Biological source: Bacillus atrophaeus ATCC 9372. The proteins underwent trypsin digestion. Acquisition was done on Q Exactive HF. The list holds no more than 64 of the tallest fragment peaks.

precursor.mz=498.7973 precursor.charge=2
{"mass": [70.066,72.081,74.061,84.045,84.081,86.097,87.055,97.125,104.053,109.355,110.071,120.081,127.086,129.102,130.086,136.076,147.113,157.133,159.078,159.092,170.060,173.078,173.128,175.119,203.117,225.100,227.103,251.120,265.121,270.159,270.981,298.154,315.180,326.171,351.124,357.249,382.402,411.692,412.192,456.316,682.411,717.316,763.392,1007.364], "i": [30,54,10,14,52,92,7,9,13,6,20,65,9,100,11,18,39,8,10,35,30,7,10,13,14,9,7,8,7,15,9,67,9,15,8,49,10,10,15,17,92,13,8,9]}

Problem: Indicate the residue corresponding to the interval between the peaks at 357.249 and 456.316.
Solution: Observed 99.067, residue mass 99.068, matched to valine (V).

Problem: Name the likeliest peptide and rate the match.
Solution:
#1 WKPEVPIK	near certain

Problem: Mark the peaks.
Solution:
m/z 129.102: y1-H2O
m/z 86.097: immonium L/I
m/z 682.411: y6
m/z 298.154: b2-NH3
m/z 72.081: immonium V
m/z 84.081: immonium K-NH3
m/z 357.249: y3
m/z 147.113: y1
m/z 159.092: immonium W
m/z 70.066: immonium P
m/z 456.316: y4
m/z 326.171: int. PEV
m/z 84.045: immonium E-H2O
m/z 130.086: y1-NH3
m/z 315.180: b2
m/z 227.103: int. PE

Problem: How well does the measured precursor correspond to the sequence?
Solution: -0.4 ppm, based on a calculated m/z of 498.7975.